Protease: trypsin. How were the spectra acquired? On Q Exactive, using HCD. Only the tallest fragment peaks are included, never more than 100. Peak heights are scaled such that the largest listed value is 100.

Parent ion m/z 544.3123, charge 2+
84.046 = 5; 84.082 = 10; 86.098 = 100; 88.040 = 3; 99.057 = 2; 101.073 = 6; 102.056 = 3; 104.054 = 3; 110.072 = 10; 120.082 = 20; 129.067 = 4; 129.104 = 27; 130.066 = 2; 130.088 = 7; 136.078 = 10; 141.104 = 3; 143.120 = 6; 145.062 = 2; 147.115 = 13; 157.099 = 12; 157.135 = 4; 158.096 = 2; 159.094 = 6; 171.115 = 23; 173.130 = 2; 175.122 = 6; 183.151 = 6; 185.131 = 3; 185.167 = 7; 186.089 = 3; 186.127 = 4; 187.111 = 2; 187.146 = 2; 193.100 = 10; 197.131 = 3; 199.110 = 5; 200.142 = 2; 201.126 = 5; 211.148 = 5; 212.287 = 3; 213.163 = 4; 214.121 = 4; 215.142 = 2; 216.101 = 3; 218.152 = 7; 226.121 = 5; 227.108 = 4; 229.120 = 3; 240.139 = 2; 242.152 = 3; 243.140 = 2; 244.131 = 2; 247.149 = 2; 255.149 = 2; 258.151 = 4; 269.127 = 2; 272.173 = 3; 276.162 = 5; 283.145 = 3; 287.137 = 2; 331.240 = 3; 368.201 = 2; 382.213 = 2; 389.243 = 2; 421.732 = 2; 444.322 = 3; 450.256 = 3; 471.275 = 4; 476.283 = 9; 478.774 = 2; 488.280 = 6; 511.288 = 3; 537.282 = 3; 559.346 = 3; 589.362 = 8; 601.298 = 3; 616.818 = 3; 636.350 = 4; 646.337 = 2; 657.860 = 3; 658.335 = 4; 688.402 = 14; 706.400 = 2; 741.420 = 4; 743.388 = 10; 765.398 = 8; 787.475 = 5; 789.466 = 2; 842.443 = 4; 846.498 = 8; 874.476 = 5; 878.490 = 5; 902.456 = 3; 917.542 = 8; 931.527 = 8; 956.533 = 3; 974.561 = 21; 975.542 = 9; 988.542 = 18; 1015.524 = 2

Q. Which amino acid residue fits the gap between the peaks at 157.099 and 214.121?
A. With a residue mass of 57.021, glycine (G) matches the gap of 57.022.

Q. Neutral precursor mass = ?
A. 1086.610 Da; that is (m/z − 1.00728) times 2.

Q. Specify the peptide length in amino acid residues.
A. 11 amino acid residues.

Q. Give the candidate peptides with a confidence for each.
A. VGGSVEDLIAK, probability 99%

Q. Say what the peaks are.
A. 84.046 -> E-H2O immonium | 84.082 -> K-NH3 immonium | 86.098 -> L/I immonium | 88.040 -> D immonium | 102.056 -> E immonium | 129.104 -> a2 | 130.088 -> y1-NH3 | 147.115 -> y1 | 157.099 -> b2 | 186.127 -> a3 | 200.142 -> y2-H2O | 201.126 -> y2-NH3 | 214.121 -> b3 | 218.152 -> y2 | 226.121 -> internal-GSV-H2O | 244.131 -> internal-GSV | 283.145 -> b4-H2O | 331.240 -> y3 | 382.213 -> b5-H2O | 444.322 -> y4 | 559.346 -> y5 | 688.402 -> y6 | 787.475 -> y7 | 931.527 -> y9 | 988.542 -> y10

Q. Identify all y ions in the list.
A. y1, y2, y3, y4, y5, y6, y7, y9 and y10.

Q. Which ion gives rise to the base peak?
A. m/z 86.098 is L/I immonium: the immonium ion of leucine or isoleucine.

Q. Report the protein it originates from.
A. Cathepsin D (CTSD, P07339), residues 39 to 49.

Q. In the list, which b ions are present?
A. b2 and b3.